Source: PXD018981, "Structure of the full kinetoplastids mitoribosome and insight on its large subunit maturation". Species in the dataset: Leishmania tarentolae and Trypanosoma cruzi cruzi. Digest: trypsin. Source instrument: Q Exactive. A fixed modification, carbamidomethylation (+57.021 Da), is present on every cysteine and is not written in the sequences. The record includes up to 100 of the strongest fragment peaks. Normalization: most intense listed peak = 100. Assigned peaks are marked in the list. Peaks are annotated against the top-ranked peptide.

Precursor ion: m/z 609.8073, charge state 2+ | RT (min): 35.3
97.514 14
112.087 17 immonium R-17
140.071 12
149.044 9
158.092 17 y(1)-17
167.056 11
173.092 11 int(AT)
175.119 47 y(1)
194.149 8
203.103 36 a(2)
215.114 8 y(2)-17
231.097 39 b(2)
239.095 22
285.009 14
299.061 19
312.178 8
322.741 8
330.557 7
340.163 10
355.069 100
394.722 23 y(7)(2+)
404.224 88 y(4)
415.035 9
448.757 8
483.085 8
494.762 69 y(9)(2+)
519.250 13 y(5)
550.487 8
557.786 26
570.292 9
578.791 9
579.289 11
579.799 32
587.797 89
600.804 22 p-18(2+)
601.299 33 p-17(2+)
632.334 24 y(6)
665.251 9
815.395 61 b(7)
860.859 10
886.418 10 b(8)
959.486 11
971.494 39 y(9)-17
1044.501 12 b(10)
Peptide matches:
1) TEAERLDATGR (near certain)
Elemental formula: C48H83N17O20
Error: +0.0 ppm
Intensity explained: 54%
Cleavages seen: 7 of 10
Precursor neutral mass: 1217.600 Da